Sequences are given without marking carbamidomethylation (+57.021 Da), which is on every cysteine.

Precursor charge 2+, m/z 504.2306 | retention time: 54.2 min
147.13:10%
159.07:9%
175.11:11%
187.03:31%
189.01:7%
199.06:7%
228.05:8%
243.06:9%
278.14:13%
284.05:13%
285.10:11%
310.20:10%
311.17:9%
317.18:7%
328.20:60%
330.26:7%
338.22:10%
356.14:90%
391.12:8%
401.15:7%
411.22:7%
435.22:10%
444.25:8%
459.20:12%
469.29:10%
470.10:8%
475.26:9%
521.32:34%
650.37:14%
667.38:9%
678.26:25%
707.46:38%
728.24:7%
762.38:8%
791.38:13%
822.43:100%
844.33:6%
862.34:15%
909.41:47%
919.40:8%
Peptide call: DTLNEMER
Estimated probability: 0.90
Formula: C39H66N12O17S
Theoretical neutral mass: 1006.4390 Da
Precursor error: +7.6 ppm
Intensity explained: 12%
Backbone bonds with an ion: 5 of 7
Neutral mass: 1006.447 Da
Stretches of unproven order: D1-T2, M6-E7
Matched peaks:
147.13:10% ?
159.07:9% ?
175.11:11% y1
187.03:31% ?
189.01:7% a2
199.06:7% b2-H2O
228.05:8% ?
243.06:9% ?
278.14:13% ?
284.05:13% ?
285.10:11% ?
310.20:10% ?
311.17:9% ?
317.18:7% ?
328.20:60% ?
330.26:7% b3
338.22:10% ?
356.14:90% ?
391.12:8% ?
401.15:7% ?
411.22:7% ?
435.22:10% y3
444.25:8% b4
459.20:12% ?
469.29:10% ?
470.10:8% ?
475.26:9% ?
521.32:34% ?
650.37:14% ?
667.38:9% ?
678.26:25% y5
707.46:38% ?
728.24:7% ?
762.38:8% ?
791.38:13% y6
822.43:100% ?
844.33:6% ?
862.34:15% ?
909.41:47% ?
919.40:8% ?

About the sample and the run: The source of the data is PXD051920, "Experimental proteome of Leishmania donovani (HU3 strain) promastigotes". Biological source: Leishmania donovani. Deep proteome profiling of Leishmania donovani HU3 promastigotes used for proteogenomic re-annotation of the genome, including new protein-coding genes, N-terminal extensions and post-translational modifications. A single cultured sample was digested by different procedures (S-Trap or in-gel, trypsin or chymotrypsin) and analysed by LC-MS/MS; there are no experimental groups. Enzyme: trypsin. Mass spectrometer used: LTQ Orbitrap Velos. Fragments were measured at unit resolution, so match them within 0.5 m/z.